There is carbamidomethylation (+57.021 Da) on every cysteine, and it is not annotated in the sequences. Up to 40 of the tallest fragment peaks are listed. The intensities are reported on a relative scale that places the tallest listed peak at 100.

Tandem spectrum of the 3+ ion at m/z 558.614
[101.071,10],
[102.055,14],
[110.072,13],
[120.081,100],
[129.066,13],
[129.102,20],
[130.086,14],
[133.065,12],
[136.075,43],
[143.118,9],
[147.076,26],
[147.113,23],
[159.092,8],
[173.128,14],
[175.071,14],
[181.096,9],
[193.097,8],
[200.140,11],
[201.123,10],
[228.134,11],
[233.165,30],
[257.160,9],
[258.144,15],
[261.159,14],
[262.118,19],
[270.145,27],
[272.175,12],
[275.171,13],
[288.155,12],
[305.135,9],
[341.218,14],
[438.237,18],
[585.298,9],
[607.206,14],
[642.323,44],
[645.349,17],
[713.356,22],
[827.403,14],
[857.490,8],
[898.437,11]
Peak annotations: 147.11 (y1+ +K) | 275.17 (y2+ +Q) | 438.24 (y3+ +Y) | 585.30 (y4+ +F) | 642.32 (y5+ +G) | 713.36 (y6+ +A) | 827.40 (y7+ +N) | 898.44 (y8+ +A) | 175.07 (b2+ +SS) | 288.16 (b3+ +I) | 129.10 (y1-H2O+) | 130.09 (y1-NH3+) | 257.16 (y2-H2O+) | 258.14 (y2-NH3+) | 270.15 (b3-H2O+) | 147.08 (a2+) | 129.07 (internal AG) | 173.13 (internal SI-CO) | 200.14 (internal NL-CO) | 201.12 (internal SI) | 228.13 (internal NL) | 233.17 (internal IF-CO) | 261.16 (internal IF) | 262.12 (internal FN) | 101.07 (imm Q) | 120.08 (imm F) | 136.08 (imm Y)
ID: SSIFNLNANAGFYQK [0.99]
Formula: C76H112N20O23
Share of listed intensity explained: 79%
Backbone bonds with an ion: 10 of 14
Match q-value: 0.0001
Source protein: Apolipoprotein Bb, tandem duplicate 1 isoform X1 (apobb.1, A0A8M2B7H0)
Residues: 3002-3016
Species: Danio rerio
Residues whose order the peaks leave open: F4-N7

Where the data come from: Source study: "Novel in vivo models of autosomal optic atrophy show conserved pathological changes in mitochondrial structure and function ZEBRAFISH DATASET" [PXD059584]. The material is from Danio rerio. Recorded for this sample: material: larval heads. Cleaved with trypsin. The instrument in this experiment was Q Exactive. Where isotope peaks gave a fragment's charge, it was converted to its singly charged m/z.